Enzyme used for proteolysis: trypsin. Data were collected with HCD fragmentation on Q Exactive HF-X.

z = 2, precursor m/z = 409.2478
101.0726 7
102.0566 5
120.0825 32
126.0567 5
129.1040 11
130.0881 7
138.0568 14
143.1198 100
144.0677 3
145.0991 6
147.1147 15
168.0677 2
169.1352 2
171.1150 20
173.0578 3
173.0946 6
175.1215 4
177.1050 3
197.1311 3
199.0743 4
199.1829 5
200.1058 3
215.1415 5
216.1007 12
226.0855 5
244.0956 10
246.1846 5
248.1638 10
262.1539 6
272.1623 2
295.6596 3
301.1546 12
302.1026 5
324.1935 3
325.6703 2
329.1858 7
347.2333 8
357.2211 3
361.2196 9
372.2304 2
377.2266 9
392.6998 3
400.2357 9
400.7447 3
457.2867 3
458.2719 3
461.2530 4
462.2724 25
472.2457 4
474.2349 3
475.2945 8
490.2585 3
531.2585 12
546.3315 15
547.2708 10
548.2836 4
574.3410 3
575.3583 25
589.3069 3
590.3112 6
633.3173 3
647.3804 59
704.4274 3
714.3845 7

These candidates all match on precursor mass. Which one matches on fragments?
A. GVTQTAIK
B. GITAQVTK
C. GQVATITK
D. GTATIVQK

B
Per candidate, the matched b and y ions number 1 for A, 9 for B, 2 for C and 1 for D.

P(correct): 0.99
Peak assignments:
a2 143.1198
y6 647.3804
b2 171.1150
y5 546.3315
y1 147.1147
internal TAQ 301.1546
y1-H2O 129.1040
y2 248.1638
y4 475.2945
y3 347.2333
imm. Q 101.0726
internal QVT 329.1858
y1-NH3 130.0881
internal TA-CO 145.0991
internal TA 173.0946
internal IT 215.1415
internal IT-H2O 197.1311
y6 2+ 324.1935
y4-H2O 457.2867
internal AQ 200.1058
y4-NH3 458.2719
b3 272.1623